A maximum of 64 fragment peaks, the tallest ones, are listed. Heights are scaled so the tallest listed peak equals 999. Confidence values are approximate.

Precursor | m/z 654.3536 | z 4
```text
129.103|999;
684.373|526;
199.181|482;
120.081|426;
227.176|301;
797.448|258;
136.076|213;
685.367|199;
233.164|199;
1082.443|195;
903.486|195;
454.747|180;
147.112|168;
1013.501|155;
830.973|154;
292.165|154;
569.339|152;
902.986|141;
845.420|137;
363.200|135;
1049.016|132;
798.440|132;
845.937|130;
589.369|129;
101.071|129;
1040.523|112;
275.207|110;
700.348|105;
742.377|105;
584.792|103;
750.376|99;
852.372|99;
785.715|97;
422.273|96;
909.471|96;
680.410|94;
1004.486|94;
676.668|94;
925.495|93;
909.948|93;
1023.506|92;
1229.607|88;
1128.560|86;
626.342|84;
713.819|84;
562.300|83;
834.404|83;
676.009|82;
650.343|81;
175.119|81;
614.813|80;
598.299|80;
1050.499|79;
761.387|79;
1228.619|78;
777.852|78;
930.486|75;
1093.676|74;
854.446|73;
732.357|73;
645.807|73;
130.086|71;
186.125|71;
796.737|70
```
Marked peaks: 147.11 = y1 +K; 275.21 = y2 +K; 422.27 = y3 +F; 569.34 = y4 +F; 684.37 = y5 +D; 797.45 = y6 +I; 925.50 = y7 +Q; 1040.52 = y8 +D; 1228.62 = y10 +TS; 614.81 = y10²⁺; 750.38 = y13²⁺ +TAV; 562.30 = y15³⁺ +GK; 1013.50 = y18²⁺ +PED; 676.01 = y18³⁺; 1049.02 = y19²⁺ +A; 742.38 = y20³⁺ +K; 796.74 = y21³⁺ +Y; 227.18 = b2 +LL; 589.37 = b5 +YKA; 930.49 = b8 +PED; 845.42 = b16²⁺; 909.47 = b17²⁺ +Q; 1023.51 = b19²⁺ +ID; 129.10 = y1-H2O; 130.09 = y1-NH3; 454.75 = y7-NH3²⁺; 1004.49 = y18-H2O²⁺; 798.44 = b7-NH3; 685.37 = b13-NH3²⁺; 199.18 = a2; 186.13 = int GK; 292.17 = int YK; 363.20 = int YKA; 101.07 = immonium Q; 120.08 = immonium F; 136.08 = immonium Y
Peptide: LLYKAPEDGKTAVTSDQIDFFKK
Match confidence: near certain, 99%
PTMs: none; Elemental formula: C120H188N28O37; Calculated mass: 2613.3690 Da; Mass error: +6.2 ppm; Share of listed intensity explained: 69%; Bonds covered: 15 of 22; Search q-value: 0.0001; Source protein: NAD(P)-dependent iron-only hydrogenase diaphorase component flavoprotein (SAMN02745219_01251, A0A1M6EML6); Protein positions: 92-114; Residues whose order the peaks leave open: P6-D8, G9-K10, T11-V13, T14-S15

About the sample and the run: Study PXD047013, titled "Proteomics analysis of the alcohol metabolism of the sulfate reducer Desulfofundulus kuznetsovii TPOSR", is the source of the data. Taxonomy: Desulfofundulus sp. TPOSR. Recorded for this sample: strain: TPOSR (DSM 110707); genome: GCF_011393055.1; material: cells; treatment: lactate (20 mM) as electron donor; time: mid-exponential phase. Proteolytic enzyme: trypsin. Instrument used: Orbitrap Exploris 480. Fragmentation used: HCD.